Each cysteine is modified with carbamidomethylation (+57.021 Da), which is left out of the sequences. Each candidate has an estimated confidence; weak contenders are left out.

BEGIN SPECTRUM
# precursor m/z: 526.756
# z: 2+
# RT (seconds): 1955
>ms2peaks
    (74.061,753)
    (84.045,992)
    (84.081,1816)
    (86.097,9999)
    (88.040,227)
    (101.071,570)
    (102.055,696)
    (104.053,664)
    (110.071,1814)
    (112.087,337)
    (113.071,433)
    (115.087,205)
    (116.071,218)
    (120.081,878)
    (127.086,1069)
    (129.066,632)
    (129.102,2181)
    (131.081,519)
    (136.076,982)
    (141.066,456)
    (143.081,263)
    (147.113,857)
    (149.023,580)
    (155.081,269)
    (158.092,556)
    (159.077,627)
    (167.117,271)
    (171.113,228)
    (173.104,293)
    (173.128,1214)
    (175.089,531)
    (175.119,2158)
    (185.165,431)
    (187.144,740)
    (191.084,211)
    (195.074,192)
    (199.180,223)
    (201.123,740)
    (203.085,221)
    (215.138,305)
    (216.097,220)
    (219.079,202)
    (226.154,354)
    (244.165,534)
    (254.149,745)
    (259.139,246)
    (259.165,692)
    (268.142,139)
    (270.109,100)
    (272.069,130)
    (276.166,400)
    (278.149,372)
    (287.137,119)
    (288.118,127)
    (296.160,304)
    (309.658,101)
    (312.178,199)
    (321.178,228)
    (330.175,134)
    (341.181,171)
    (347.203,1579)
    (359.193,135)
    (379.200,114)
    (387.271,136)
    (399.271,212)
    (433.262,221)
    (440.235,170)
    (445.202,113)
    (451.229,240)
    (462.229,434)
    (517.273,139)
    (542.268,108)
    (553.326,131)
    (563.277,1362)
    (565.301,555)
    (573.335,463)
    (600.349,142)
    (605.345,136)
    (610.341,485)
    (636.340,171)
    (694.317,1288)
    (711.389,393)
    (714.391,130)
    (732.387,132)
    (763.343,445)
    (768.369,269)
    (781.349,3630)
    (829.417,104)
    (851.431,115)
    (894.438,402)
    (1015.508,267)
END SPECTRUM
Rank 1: GTISMTDATR
Posterior probability: 99%
Mods: none | Backbone bonds with an ion: 8 of 9 | Protein's organism: Schistosoma mansoni | Neutral mass: 1051.497 Da | Residues whose order the peaks leave open: G1-T2
Annotated peaks:
  86.097 L/I immonium
  781.349 y7
  175.119 y1
  347.203 y3
  563.277 y5
  694.317 y6
  173.128 internal IS-28
  74.061 T immonium
  254.149 b3-18
  187.144 internal TI-28
  201.123 internal IS
  104.053 M immonium
  159.077 b2
  158.092 y1-17
  244.165 a3
  131.081 a2
  141.066 b2-18
  763.343 y7-18
  462.229 y4
  894.438 y8
  276.166 y2
  112.087 R-17 immonium
  215.138 internal TI
  259.139 y2-17
  88.040 D immonium
  191.084 internal SM-28
  219.079 internal SM
  341.181 b4-18
  359.193 b4
  330.175 y3-17
  288.118 internal TDA
  445.202 y4-17
  270.109 internal TDA-18

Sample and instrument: Sample organism: Schistosoma mansoni. Conditions of this sample: material: male head; time: adult, 45 days after mouse infection; sex: male. Protein cleavage by trypsin.